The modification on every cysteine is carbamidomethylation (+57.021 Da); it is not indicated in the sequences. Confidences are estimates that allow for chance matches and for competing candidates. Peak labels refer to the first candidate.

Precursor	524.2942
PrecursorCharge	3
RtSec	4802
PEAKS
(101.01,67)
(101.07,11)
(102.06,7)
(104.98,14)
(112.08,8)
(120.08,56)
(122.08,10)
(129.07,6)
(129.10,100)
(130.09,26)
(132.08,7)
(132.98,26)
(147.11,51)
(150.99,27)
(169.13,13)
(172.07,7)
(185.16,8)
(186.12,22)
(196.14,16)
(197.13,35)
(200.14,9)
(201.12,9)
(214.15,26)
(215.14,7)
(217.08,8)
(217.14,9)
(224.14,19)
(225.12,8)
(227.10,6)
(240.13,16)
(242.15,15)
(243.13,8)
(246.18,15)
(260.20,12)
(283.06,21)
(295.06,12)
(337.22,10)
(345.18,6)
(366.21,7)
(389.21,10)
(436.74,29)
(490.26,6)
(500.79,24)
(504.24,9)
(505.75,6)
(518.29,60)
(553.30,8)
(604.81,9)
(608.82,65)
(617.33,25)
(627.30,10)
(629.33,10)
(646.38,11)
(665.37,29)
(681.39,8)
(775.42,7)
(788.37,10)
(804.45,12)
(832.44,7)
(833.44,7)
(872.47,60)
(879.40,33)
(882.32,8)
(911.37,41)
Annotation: {"y1-H2O": 129.10, "y11^2": 608.82, "precursor-H2O^3": 518.29, "y8": 872.47, "y1": 147.11, "y8^2": 436.74, "y12^2": 665.37, "y1-NH3": 130.09, "a2": 214.15, "y9^2": 500.79, "b2-H2O": 224.14, "y2": 246.18, "b2": 242.15, "a1": 101.07, "y6": 646.38, "b3-H2O": 337.22, "int PETEAV": 627.30, "b11-H2O^2": 604.81, "b5-H2O": 553.30, "b6-H2O": 681.39, "b2-NH3": 225.12, "y7": 775.42, "Imm-E": 102.06, "int SEK": 345.18}
Peptide call: QLISEKPETEAVVK
Estimated confidence: 0.99
Calculated mass: 1569.8614 Da; Precursor mass error: -0.4 ppm; Intensity explained: 49%; Cleavages seen: 8 of 13; Residues whose order the peaks leave open: Q1-L2, S4-E5, T9-V12

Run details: Sample species: Homo sapiens. Experimental condition: material: colorectal tissue, microdissected cells (FFPE); clinical group: adenoma. The fragments were produced by HCD.